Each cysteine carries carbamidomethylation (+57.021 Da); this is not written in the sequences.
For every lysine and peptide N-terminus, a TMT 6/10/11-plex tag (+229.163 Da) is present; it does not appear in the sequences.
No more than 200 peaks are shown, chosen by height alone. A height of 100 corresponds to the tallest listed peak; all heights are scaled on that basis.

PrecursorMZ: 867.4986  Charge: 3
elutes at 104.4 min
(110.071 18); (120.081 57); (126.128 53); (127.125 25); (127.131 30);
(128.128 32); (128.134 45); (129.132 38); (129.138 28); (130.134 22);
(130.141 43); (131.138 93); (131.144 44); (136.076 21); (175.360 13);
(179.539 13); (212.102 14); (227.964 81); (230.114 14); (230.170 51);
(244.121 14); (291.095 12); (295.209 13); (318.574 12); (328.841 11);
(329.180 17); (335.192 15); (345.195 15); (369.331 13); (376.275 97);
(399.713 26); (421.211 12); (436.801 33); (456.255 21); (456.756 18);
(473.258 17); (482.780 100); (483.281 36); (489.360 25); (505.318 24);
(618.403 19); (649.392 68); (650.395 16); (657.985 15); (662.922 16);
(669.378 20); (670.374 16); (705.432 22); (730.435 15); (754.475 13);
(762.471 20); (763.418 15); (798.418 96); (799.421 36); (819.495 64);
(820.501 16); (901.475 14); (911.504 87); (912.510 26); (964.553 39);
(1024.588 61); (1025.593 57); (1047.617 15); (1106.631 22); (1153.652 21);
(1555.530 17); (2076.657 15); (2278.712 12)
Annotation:
376.275,y1
489.360,y2
649.392,y3
762.471,y4
819.495,y5
345.195,b1
473.258,b2
669.378,b4
798.418,b5
911.504,b6
1024.588,b7
329.180,int LTN
230.170,whole tag
126.128,reporter
127.125,reporter
127.131,reporter
128.128,reporter
128.134,reporter
129.132,reporter
129.138,reporter
130.134,reporter
130.141,reporter
131.138,reporter
131.144,reporter
650.395,y3 isotope
799.421,b5 isotope
820.501,y5 isotope
912.510,b6 isotope
1025.593,b7 isotope
Candidate: DQPVELLQTSLTNLGICIK
Estimated confidence: 99%
Explained intensity: 59%
Cleavages seen: 11 of 18
Protein match: CLIP-associating protein (chb, Q9NBD7)
Position in protein: 1263-1281
Neutral mass: 2599.474 Da
Residues whose order the peaks leave open: P3-V4, Q8-L14

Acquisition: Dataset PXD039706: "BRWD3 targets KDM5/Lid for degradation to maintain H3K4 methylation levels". The sample is from Drosophila melanogaster. Experimental condition: material: embryos; time: 18-24 h after egg laying; extract: anti-HA immunoprecipitation; mixed conditions: BRWD3-HA IP and Oregon-R control IP, 3 replicates each. For digestion, trypsin was used. Precursors were fragmented using HCD; instrument: Orbitrap Fusion.